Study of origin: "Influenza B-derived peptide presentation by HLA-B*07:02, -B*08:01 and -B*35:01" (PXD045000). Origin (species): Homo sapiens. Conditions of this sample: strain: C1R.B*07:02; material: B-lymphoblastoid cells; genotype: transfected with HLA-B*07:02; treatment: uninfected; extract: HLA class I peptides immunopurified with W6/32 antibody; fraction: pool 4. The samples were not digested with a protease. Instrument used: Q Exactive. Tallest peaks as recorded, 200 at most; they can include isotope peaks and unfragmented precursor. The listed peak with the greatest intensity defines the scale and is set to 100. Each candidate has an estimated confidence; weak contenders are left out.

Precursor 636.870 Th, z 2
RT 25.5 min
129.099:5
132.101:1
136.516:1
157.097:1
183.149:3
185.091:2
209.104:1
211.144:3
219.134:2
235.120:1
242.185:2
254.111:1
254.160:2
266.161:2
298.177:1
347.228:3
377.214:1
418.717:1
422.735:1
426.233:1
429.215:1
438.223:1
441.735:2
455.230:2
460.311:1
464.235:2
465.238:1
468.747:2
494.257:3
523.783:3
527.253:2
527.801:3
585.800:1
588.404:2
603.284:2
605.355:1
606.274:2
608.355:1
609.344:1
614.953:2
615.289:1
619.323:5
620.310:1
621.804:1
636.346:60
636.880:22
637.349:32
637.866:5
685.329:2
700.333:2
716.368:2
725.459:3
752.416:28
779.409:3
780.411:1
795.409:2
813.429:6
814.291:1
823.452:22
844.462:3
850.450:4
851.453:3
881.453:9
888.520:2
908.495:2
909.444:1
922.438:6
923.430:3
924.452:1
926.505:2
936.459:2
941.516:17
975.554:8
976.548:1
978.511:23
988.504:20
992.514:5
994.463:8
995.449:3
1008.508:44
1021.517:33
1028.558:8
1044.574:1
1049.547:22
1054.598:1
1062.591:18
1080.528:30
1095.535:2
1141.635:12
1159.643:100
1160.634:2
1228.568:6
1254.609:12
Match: IPSSYHKLKSL (prob. 0.99)
Matched intensity: 27%
Source protein: Toll-like receptor 1 (TLR1, Q15399)
Species: Homo sapiens
Residues the ladder does not order: none
Interpreted peaks:
y1: 132.101
a2: 183.149
b2: 211.144
y2: 219.134
b3: 298.177
y3: 347.228
y4: 460.311
b9++: 527.801
y5: 588.404
b6: 685.329
internal PSSYHK: 700.333
y6: 725.459
b7-H2O: 795.409
b7: 813.429
y7: 888.520
b8-H2O: 908.495
b8: 926.505
y8: 975.554
y9-H2O: 1044.574
b9: 1054.598
y9: 1062.591
b10: 1141.635
y10: 1159.643